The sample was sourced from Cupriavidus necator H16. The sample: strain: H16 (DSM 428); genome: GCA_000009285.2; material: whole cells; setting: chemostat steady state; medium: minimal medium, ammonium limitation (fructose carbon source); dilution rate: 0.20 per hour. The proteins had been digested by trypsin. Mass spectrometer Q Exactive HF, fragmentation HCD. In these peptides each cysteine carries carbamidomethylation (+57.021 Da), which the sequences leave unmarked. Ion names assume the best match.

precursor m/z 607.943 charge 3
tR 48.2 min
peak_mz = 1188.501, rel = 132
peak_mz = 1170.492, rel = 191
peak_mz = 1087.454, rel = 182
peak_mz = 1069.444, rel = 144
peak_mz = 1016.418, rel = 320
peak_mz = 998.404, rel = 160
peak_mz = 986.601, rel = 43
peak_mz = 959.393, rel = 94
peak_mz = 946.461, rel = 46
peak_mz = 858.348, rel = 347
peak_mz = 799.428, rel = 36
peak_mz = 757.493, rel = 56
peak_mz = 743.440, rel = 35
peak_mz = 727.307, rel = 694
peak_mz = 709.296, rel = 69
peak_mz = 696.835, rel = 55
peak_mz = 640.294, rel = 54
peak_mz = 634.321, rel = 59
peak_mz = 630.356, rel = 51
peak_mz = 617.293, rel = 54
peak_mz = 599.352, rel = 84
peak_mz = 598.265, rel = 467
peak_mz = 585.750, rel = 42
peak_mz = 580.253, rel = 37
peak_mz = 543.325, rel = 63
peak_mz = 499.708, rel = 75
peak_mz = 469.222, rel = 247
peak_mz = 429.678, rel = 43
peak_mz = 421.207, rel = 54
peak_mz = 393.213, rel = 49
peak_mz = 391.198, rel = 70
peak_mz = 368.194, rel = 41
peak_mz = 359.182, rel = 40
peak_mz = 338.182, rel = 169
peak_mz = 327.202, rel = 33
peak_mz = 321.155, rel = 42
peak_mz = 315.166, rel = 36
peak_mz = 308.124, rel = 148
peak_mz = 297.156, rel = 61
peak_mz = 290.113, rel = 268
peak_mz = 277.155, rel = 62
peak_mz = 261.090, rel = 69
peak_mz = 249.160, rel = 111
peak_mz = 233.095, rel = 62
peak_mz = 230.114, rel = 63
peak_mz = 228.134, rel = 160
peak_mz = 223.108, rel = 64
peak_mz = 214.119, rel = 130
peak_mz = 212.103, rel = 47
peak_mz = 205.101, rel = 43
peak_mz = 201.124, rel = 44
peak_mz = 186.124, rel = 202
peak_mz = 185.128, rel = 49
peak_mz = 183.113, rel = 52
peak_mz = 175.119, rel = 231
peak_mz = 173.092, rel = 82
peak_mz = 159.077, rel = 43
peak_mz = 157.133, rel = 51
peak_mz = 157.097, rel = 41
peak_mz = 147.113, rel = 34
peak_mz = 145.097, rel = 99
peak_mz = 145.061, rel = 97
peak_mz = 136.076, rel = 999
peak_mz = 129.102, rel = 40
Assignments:
y1 +R: 175.119
y2 +Y: 338.182
y3 +M: 469.222
y4 +E: 598.265
y5 +E: 727.307
y6 +M: 858.348
y6++: 429.678
y7 +T: 959.393
y8 +G: 1016.418
y9 +A: 1087.454
y10 +T: 1188.501
b2 +GS: 145.061
b3 +Y: 308.124
b4 +L: 421.207
b6 +NV: 634.321
y2-NH3: 321.155
y4-H2O: 580.253
y5-H2O: 709.296
y8-H2O: 998.404
y8-H2O++: 499.708
y9-H2O: 1069.444
y10-H2O: 1170.492
y10-H2O++: 585.750
b3-H2O: 290.113
b6-NH3: 617.293
b10-H2O: 946.461
a4: 393.213
int. TA-CO: 145.097
int. GT: 159.077
int. TA: 173.092
int. VT-H2O: 183.113
int. NV-CO: 186.124
int. VT: 201.124
int. TM-CO: 205.101
int. TAG-H2O: 212.103
int. NV: 214.119
int. LN: 228.134
int. TAG: 230.114
int. TM: 233.095
int. YL-CO: 249.160
int. ME: 261.090
int. YL: 277.155
int. NVT-H2O: 297.156
int. NVT: 315.166
int. LNV: 327.202
int. YLN: 391.198
immonium Y: 136.076
Top candidate: GSYLNVTAGTMEEMYR
Assignment confidence: confident, 99%
Modified residues: none
Molecular formula: C77H120N20O27S2
Explained intensity: 89%
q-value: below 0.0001
Residues the ladder does not order: G1-S2, N5-V6